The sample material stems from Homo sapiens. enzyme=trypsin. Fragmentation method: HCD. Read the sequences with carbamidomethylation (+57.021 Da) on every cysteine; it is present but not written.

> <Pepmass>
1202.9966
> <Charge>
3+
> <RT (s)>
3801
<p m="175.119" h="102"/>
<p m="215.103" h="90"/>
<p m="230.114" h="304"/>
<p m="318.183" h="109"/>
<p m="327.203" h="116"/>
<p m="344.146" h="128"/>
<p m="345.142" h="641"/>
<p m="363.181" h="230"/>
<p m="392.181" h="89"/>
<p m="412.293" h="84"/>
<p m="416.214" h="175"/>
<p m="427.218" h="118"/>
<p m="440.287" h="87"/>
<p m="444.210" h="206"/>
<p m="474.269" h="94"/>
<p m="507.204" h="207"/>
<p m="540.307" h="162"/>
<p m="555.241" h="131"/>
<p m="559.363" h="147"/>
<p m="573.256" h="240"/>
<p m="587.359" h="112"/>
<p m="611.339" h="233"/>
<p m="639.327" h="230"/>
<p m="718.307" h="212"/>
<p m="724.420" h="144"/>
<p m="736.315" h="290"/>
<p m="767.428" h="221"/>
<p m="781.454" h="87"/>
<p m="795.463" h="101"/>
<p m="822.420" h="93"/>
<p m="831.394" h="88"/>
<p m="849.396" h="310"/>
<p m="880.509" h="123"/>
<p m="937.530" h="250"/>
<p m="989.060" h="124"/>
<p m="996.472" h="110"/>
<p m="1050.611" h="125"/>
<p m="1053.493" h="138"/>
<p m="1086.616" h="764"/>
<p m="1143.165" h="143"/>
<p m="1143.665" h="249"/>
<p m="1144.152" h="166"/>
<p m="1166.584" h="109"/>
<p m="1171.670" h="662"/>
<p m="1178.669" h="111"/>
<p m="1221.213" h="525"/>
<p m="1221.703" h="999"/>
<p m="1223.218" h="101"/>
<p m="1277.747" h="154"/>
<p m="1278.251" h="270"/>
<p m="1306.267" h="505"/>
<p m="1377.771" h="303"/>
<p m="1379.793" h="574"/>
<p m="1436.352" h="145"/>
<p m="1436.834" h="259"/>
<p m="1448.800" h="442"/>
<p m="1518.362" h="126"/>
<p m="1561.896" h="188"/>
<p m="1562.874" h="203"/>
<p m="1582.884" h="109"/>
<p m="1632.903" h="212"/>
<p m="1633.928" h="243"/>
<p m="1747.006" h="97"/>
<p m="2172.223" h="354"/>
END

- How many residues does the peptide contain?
  33 amino acid residues.

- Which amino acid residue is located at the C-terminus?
  R (arginine).

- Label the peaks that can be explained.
  m/z 175.119: y1
m/z 215.103: int. DV
m/z 230.114: b2
m/z 318.183: int. IFG
m/z 327.203: int. GIVG
m/z 344.146: int. DVE
m/z 345.142: b3
m/z 363.181: y3
m/z 392.181: int. VEY
m/z 412.293: int. LGIK
m/z 416.214: a4
m/z 427.218: int. PVTE
m/z 444.210: b4
m/z 540.307: int. PVTEI
m/z 555.241: b5-H2O
m/z 573.256: b5
m/z 611.339: int. PVTEIA
m/z 639.327: y5
m/z 718.307: b6-H2O
m/z 736.315: b6
m/z 767.428: y6
m/z 781.454: y14++
m/z 831.394: b7-H2O
m/z 849.396: b7
m/z 880.509: y7
m/z 937.530: y8
m/z 996.472: b8
m/z 1050.611: y9
m/z 1053.493: b9
m/z 1086.616: y20++
m/z 1143.165: y21++
m/z 1143.665: y21++ M+1
m/z 1166.584: b10
m/z 1171.670: y22++
m/z 1178.669: y10
m/z 1221.213: y23++
m/z 1277.747: y24++
m/z 1278.251: y24++ M+1
m/z 1306.267: y25++
m/z 1377.771: y12
m/z 1379.793: y26++
m/z 1436.352: y27++
m/z 1448.800: y13
m/z 1561.896: y14
m/z 1632.903: y15
m/z 2172.223: y20

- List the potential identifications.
  TQDVEYIFGIVGIPVTEIAIAAQQLGIKYIGMR (prob. 99%)

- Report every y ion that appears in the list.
  y1, y3, y5, y6, y7, y8, y9, y10, y12, y13, y14, y15, y20, y21, y22, y23, y24, y25, y26 and y27.

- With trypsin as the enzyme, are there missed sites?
  The sequence shows 1: after K28.